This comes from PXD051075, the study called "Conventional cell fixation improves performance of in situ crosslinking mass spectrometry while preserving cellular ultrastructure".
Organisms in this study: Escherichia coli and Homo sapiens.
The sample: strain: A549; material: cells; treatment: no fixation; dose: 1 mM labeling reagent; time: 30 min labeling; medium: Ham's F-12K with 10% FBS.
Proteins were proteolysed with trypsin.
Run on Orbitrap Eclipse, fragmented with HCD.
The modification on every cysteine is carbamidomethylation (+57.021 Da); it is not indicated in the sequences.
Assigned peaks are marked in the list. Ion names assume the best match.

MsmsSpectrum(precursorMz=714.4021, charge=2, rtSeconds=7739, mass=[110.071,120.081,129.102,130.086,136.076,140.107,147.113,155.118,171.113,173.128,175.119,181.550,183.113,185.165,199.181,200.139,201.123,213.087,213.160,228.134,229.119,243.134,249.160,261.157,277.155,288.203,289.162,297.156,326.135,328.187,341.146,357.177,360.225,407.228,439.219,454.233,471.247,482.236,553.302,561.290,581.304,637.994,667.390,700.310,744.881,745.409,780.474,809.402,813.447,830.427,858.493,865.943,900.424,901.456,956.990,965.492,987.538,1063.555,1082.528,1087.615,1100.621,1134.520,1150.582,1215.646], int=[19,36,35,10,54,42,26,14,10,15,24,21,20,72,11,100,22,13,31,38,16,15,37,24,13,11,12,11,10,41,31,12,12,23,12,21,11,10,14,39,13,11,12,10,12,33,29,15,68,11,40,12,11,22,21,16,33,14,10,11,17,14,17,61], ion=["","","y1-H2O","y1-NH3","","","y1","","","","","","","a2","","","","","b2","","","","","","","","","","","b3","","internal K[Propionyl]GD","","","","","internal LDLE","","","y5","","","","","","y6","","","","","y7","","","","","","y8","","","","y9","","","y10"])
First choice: VLDLELK[Propionyl]GDIEK
Reliability: strong
Mods: propionylation on K7; Molecular formula: C64H110N14O22; Precursor error: -1.6 ppm; Matched intensity: 31%; Backbone bonds with an ion: 7 of 11; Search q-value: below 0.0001; From protein: Annexin A1 (ANXA1, P04083); Location: 251-262